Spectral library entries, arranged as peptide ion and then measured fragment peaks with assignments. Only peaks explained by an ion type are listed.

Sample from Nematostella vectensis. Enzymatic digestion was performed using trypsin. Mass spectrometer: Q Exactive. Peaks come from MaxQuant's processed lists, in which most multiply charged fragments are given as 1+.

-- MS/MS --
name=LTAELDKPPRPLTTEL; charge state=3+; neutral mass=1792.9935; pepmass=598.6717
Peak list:
132.102[824] "y1",
187.144[671] "a2",
197.128[984] "b2-H2O",
215.139[801] "b2",
243.134[717] "y2-H2O",
268.165[237] "b3-H2O",
302.134[189] "int TAE",
415.218[266] "b4",
429.197[162] "int AELD",
758.432[532] "b14-H2O 2+",
831.954[689] "b15 2+",
840.960[319] "y15 2+",
926.513[174] "y8",
1023.580[999] "y9",
1432.820[209] "b13",
1533.854[368] "b14",
1579.871[600] "y14"
Reliability: 0.99

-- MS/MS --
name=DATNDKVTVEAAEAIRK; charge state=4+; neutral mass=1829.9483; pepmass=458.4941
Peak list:
129.102[367] "y1-H2O",
130.086[82] "y1-NH3",
143.081[33] "int AA",
147.113[126] "y1",
155.082[132] "int AT-H2O",
159.077[999] "a2",
173.092[164] "int AT",
173.129[359] "int VT-CO",
183.113[47] "int VT-H2O",
187.071[292] "b2",
201.087[165] "int EA",
201.123[253] "int VT",
216.097[115] "int TN",
229.117[144] "int VE",
244.130[40] "int DK",
244.170[84] "y4 2+",
303.213[47] "y2",
308.693[48] "y5 2+",
341.230[34] "int AIR",
416.300[235] "y3",
487.335[647] "y4",
493.781[147] "y9 2+",
515.279[100] "y14 3+",
593.844[132] "y11 2+",
598.366[259] "y5-H2O",
616.377[631] "y5",
687.415[871] "y6",
715.395[40] "y13 2+",
758.451[799] "y7",
869.482[425] "y8-H2O",
887.498[351] "y8",
1087.613[192] "y10",
1644.895[452] "y15"
Reliability: 0.99